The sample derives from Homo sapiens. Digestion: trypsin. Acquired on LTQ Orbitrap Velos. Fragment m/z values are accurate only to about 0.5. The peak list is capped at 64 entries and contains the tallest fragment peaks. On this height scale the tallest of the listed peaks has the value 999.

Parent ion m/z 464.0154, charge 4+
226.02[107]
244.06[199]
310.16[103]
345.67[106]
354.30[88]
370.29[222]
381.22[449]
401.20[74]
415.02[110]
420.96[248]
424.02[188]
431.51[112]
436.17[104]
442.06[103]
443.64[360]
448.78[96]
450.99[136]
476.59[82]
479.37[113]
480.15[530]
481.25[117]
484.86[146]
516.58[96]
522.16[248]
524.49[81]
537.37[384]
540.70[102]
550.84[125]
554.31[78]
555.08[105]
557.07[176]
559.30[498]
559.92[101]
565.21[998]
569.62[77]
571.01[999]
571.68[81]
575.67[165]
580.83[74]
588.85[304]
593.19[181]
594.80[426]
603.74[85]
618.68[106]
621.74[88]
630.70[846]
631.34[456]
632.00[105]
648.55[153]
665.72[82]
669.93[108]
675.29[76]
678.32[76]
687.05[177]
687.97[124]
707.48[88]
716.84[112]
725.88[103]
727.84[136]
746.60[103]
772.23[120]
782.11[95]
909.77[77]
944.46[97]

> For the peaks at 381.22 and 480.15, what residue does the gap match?
Between the peaks lies a gap of 98.93, matching valine (V), for which the residue mass is 99.07.

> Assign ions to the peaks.
381.22 y3, 480.15 y4, 593.19 y5, 707.48 y6, 354.30 y6(2+), 571.01 y15(3+), 594.80 y16(3+), 401.20 b4, 630.70 b12(2+), 537.37 b15(3+), 569.62 b16(3+), 226.02 y2-H2O, 554.31 y10-H2O(2+), 678.32 b13-H2O(2+), 244.06 y2 or a3, 481.25 y4 13C

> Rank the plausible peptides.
{"AAEEAKKFGTINIVHPK": "99%"}

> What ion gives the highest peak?
The peak at m/z 571.01 is the ion y15(3+), which here means the last 15 residues (EEAKKFGTINIVHPK), charge 3+.